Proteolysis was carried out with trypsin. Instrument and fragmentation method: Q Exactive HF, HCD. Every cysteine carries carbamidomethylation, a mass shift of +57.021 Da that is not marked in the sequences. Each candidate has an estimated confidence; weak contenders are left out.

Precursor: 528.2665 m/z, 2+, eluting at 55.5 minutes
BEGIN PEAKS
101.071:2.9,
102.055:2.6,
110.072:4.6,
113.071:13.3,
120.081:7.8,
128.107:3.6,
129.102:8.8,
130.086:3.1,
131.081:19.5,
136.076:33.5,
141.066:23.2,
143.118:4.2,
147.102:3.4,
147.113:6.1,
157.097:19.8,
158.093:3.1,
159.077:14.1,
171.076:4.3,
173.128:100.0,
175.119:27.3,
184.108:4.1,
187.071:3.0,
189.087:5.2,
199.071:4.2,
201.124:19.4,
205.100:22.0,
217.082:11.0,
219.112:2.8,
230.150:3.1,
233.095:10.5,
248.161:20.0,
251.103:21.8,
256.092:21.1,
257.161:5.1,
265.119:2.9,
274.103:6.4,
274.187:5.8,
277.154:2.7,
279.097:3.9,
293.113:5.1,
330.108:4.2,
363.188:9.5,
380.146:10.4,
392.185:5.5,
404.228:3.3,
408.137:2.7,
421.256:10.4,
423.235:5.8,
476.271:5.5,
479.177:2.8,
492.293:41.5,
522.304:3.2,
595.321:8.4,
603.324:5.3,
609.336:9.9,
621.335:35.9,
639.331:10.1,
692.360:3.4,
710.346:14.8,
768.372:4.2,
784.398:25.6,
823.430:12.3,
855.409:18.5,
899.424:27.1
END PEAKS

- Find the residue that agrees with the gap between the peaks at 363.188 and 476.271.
  gap=113.083; residue=leucine or isoleucine (L/I); residue mass=113.084

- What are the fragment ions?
  147.113 [y1], 248.161 [y2], 363.188 [y3], 476.271 [y4], 639.331 [y5], 768.372 [y6], 855.409 [y7], 201.124 [b2], 129.102 [y1-H2O], 130.086 [y1-NH3], 230.150 [y2-H2O], 173.128 [a2], 380.146 [internal-SEY], 102.055 [imm E], 136.076 [imm Y]

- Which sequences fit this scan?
  SLSEYLDTK [99%]
Probably co-isolated: GTDYEAFVR (2+, m/z 529.25): 159.077 [b2], 175.119 [y1], 274.103 [b3], 274.187 [y2], 421.256 [y3], 492.293 [y4], 621.335 [y5], 784.398 [y6], 899.424 [y7]